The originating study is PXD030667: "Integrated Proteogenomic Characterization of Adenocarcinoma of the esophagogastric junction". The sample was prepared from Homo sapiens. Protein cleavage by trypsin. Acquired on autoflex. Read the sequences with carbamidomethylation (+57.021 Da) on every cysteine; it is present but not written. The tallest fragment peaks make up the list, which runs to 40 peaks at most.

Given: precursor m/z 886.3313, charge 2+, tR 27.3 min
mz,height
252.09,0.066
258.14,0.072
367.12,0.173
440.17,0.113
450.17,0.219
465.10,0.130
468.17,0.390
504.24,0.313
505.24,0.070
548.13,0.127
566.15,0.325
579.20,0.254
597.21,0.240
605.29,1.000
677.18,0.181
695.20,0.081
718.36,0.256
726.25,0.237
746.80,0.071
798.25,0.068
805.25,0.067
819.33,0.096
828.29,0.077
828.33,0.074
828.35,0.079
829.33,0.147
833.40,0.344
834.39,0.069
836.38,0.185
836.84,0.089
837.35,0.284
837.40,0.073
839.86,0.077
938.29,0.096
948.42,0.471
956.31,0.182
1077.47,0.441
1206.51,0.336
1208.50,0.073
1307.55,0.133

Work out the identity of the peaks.
y5	605.29
y8	948.42
y9	1077.47
b5-H3PO4	468.17
y7	833.40
y10	1206.51
b5	566.15
y4	504.24
precursor-H3PO4^2+	837.35
y6	718.36
b6-H3PO4	597.21
b7-H3PO4	726.25
b9-H3PO4	956.31
b6-H2O	677.18
b4-H3PO4	367.12
y11	1307.55
b4	465.10
b5-H2O	548.13
b6	695.20
y2-NH3	258.14
b3-H3PO4	252.09

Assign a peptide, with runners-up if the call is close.
1. (-17.03)-QAS(+79.97)DTEEDDITDNQK, probability 0.99

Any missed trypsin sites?
None.

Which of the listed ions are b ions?
b4, b5 and b6.

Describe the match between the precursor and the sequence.
Compared with the calculated m/z (886.3307), the error amounts to +0.6 ppm.

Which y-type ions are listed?
y4, y5, y6, y7, y8, y9, y10 and y11.